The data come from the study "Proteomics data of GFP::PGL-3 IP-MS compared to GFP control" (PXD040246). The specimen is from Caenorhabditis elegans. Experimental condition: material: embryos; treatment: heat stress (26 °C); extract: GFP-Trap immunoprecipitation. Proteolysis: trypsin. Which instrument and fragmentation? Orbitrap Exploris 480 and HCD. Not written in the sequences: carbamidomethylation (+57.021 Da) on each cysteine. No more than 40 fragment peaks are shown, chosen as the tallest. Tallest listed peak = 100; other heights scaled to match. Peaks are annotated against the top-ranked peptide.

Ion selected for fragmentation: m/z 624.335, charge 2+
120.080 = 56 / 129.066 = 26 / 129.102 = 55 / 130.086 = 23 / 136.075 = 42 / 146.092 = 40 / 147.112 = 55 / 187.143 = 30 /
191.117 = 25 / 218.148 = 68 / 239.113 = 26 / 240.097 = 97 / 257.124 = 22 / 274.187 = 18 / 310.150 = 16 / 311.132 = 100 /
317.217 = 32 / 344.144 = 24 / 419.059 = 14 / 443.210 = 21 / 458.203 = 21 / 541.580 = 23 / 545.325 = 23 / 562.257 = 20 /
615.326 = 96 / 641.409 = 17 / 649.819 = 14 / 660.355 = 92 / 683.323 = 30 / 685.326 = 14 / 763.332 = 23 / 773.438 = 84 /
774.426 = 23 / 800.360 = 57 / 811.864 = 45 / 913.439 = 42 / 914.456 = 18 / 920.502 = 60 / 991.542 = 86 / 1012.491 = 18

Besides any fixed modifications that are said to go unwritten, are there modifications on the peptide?
None.

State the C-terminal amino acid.
Lysine, i.e. K.

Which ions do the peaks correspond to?
147.112: y1; 218.148: y2; 317.217: y3; 545.325: y5; 660.355: y6; 773.438: y7; 920.502: y8; 991.542: y9; 257.124: b2; 129.102: y1-H2O; 130.086: y1-NH3; 239.113: b2-H2O; 240.097: b2-NH3; 310.150: b3-H2O; 311.132: b3-NH3; 458.203: b4-NH3; 685.326: b6-H2O; 800.360: b7-H2O; 913.439: b8-H2O; 615.326: p-H2O^2+; 344.144: IDD internal; 443.210: DDIV internal; 120.080: imm F

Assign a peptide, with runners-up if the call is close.
QQAFIDDIVAK
Chance of being right: 99%
Alternatives: none in contention

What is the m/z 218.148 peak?
m/z 218.148 is y2: the last 2 residues (AK), charge 1+.

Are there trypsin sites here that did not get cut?
Count: 0.

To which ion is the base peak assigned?
At m/z 311.132: b3-NH3, corresponding to the first 3 residues (QQA), charge 1+ after loss of ammonia.